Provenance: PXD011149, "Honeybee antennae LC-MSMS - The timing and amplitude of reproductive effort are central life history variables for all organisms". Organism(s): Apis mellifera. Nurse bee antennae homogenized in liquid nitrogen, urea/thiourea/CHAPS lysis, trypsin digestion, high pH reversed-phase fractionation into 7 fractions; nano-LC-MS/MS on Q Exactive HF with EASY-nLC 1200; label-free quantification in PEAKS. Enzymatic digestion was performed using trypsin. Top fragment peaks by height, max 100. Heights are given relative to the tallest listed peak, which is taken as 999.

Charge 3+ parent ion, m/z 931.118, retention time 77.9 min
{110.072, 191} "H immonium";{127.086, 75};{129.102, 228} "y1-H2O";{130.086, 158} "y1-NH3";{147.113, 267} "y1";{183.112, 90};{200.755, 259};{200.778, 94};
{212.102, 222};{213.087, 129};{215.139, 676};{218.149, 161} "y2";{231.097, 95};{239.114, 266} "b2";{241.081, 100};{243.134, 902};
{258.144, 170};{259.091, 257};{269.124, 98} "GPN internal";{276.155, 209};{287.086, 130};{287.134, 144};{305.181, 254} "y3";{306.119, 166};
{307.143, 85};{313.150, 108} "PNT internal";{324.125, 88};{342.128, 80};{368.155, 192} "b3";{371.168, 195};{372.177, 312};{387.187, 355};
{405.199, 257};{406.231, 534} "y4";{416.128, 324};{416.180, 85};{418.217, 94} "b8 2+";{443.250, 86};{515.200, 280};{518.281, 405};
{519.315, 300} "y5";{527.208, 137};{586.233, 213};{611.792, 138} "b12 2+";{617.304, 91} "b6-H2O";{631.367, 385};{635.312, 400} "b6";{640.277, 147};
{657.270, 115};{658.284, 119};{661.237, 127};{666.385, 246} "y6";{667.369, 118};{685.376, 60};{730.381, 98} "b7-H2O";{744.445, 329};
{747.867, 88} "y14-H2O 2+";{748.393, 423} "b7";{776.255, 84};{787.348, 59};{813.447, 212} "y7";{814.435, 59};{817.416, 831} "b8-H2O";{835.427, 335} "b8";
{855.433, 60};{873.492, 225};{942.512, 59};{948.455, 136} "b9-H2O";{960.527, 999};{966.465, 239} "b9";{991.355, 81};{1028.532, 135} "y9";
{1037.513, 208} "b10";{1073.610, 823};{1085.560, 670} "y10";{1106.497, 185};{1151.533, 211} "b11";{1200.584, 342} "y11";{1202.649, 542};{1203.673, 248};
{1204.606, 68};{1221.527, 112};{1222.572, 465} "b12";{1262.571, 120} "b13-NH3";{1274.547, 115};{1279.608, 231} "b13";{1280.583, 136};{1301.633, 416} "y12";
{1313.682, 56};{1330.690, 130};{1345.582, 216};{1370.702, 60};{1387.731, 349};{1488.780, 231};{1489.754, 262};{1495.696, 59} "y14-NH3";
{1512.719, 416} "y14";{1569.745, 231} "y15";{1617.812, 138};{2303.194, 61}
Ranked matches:
  HTEPGILSMANAGPNTN(deam)GSQFFITSAK | near certain, 99%
Modifications: deamidation on N17; Intensity explained: 42%; Protein: Peptidyl-prolyl cis-trans isomerase (409890, A0A7M7R6M6); Organism: Apis mellifera; Neutral mass: 2790.332 Da; Order not shown by the fragments: H1-T2, P4-I6, P14-N15, S19-Q20